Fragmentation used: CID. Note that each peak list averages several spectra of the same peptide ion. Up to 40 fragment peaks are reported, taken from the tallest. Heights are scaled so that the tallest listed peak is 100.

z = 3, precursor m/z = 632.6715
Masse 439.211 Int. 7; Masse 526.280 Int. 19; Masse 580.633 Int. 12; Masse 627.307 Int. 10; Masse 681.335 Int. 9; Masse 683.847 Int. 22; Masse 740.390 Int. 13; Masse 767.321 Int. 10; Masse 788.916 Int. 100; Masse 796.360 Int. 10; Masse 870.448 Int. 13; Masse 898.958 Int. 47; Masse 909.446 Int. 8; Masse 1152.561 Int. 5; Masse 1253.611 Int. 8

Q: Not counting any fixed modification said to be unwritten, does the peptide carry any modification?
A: No, nothing to report.

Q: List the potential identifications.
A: VGYPIITDKLDELYEK - confident, 99%

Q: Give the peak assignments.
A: 439.211 = y3; 681.335 = y5; 796.360 = y6; 909.446 = y7; 1152.561 = y9; 1253.611 = y10; 627.307 = y10^2+; 683.847 = y11^2+; 740.390 = y12^2+; 788.916 = y13^2+; 526.280 = y13^3+; 870.448 = y14^2+; 580.633 = y14^3+; 898.958 = y15^2+